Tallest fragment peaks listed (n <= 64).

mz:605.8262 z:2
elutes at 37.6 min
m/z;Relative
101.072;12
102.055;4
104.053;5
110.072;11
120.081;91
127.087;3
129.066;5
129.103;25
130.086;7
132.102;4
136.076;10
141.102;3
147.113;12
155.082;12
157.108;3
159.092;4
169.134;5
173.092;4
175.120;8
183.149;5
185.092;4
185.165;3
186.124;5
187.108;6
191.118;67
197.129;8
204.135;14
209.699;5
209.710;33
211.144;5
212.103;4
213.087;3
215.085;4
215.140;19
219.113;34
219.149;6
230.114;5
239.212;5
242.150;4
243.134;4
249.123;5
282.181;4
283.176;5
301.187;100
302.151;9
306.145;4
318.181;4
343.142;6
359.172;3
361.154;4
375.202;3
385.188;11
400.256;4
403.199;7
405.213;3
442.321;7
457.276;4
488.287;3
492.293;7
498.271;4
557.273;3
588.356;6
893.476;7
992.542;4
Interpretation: AFVSTTFGVPGK
Assignment confidence: confident
Next best: n/a
PTMs: none; Intensity explained: 63%; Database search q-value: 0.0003; Measured neutral mass: 1209.638 Da; Residues the ladder does not order: A1-F2, T5-F7
Assignments:
mz,ion
147.113,y(1)+
204.135,y(2)+
301.187,y(3)+
400.256,y(4)+
457.276,y(5)+
893.476,y(9)+
992.542,y(10)+
219.113,b(2)+
318.181,b(3)+
405.213,b(4)+
129.103,y(1)-H2O+
130.086,y(1)-NH3+
186.124,y(2)-H2O+
187.108,y(2)-NH3+
283.176,y(3)-H2O+
191.118,a(2)+
127.087,internal PG-CO
155.082,internal PG
169.134,internal VP-CO
197.129,internal VP
249.123,internal TF
306.145,internal TFG
120.081,imm. F

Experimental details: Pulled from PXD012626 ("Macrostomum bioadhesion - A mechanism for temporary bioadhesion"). Taxon: Macrostomum lignano. Experimental condition: strain: DV1. Digestion was done with trypsin. Spectra were recorded on Q Exactive using HCD fragmentation.